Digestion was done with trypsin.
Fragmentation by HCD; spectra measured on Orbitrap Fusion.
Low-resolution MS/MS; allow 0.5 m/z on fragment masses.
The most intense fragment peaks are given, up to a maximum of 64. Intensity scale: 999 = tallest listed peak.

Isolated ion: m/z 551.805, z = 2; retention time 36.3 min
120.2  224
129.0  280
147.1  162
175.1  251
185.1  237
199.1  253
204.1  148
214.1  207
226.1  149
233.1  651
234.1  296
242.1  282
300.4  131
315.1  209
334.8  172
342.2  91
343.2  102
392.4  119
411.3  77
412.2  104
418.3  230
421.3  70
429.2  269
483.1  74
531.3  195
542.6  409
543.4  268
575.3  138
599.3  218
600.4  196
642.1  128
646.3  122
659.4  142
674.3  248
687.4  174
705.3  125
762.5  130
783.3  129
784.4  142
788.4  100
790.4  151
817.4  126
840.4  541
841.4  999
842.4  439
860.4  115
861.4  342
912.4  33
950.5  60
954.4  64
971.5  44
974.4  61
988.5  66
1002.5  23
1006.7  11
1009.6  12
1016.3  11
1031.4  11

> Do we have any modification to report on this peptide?
No modifications to list.

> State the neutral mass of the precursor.
A neutral mass of 1101.595 Da follows from (m/z − 1.00728) × 2.

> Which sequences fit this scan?
QLAMQLGVSR, probability 0.99

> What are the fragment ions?
175.1 is y1, 214.1 is a2, 242.1 is b2, 343.2 is y3-H2O, 418.3 is y4, 531.3 is y5, 542.6 is parent-H2O++, 659.4 is y6, 790.4 is y7, 841.4 is b8, 842.4 is b8 M+1, 861.4 is y8, 974.4 is y9

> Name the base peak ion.
The identity of the m/z 841.4 peak is b8: the first 8 residues (QLAMQLGV), charge 1+.

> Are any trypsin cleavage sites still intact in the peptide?
No.

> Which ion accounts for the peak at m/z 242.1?
The ion observed at m/z 242.1 is b2. It represents the first 2 residues (QL), charge 1+.

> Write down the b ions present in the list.
b2 and b8.